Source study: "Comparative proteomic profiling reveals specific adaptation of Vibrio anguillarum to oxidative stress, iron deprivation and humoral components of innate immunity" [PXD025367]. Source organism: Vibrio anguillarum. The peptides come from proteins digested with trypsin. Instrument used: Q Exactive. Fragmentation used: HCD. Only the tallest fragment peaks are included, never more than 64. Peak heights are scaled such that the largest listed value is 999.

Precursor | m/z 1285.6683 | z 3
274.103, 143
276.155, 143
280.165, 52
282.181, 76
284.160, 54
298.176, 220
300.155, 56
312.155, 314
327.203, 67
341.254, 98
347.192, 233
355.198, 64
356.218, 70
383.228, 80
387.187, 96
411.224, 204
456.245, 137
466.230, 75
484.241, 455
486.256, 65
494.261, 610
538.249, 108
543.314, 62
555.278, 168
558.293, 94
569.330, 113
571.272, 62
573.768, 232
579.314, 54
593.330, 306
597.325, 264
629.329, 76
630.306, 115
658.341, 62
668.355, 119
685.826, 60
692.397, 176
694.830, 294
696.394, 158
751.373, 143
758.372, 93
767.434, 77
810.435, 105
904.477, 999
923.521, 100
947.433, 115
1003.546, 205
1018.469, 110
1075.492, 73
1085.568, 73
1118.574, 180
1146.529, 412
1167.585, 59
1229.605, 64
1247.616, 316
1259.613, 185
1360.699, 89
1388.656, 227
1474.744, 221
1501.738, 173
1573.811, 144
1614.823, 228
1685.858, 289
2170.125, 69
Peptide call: KLVSDDSSDAGAIEIIAPLSGEIVNIEDVPDVVFAEK (secure, 99%)
Elemental formula: C170H276N40O61 | Backbone bonds with an ion: 24 of 36 | Organism: Vibrio anguillarum | Observed mass: 3853.983 Da | Residues the ladder does not order: K1-V3, S4-D5, S7-D9, P18-I23, P30-D31, E36-K37
Fragment assignments:
274.103, 143 = SDA internal
276.155, 143 = y2+
280.165, 52 = PLS-H2O internal
282.181, 76 = IAP internal
284.160, 54 = ?
298.176, 220 = PLS internal
300.155, 56 = GEI internal
312.155, 314 = DVP internal
327.203, 67 = IVN internal
341.254, 98 = b3+
347.192, 233 = y3+
355.198, 64 = PLSG internal
356.218, 70 = IEI internal
383.228, 80 = ?
387.187, 96 = LSGE internal
411.224, 204 = VPDV internal
456.245, 137 = EIVN internal
466.230, 75 = ?
484.241, 455 = PLSGE internal
486.256, 65 = ?
494.261, 610 = y4+
538.249, 108 = b11++
543.314, 62 = b5+
555.278, 168 = ?
558.293, 94 = PDVVF internal
569.330, 113 = ?
571.272, 62 = ?
573.768, 232 = b12++
579.314, 54 = ?
593.330, 306 = y5+
597.325, 264 = PLSGEI internal
629.329, 76 = PDVVFA internal
630.306, 115 = b13++
658.341, 62 = b6+
668.355, 119 = ?
685.826, 60 = b14-H2O++
692.397, 176 = y6+
694.830, 294 = b14++
696.394, 158 = ?
751.373, 143 = b15++
758.372, 93 = ?
767.434, 77 = ?
810.435, 105 = ?
904.477, 999 = y8+
923.521, 100 = ?
947.433, 115 = b9+
1003.546, 205 = y9+
1018.469, 110 = b10+
1075.492, 73 = b11+
1085.568, 73 = y20++
1118.574, 180 = y10+
1146.529, 412 = b12+
1167.585, 59 = ?
1229.605, 64 = y11-H2O+
1247.616, 316 = y11+
1259.613, 185 = b13+
1360.699, 89 = y12+
1388.656, 227 = b14+
1474.744, 221 = y13+
1501.738, 173 = b15+
1573.811, 144 = y14+
1614.823, 228 = b16+
1685.858, 289 = b17+
2170.125, 69 = y20+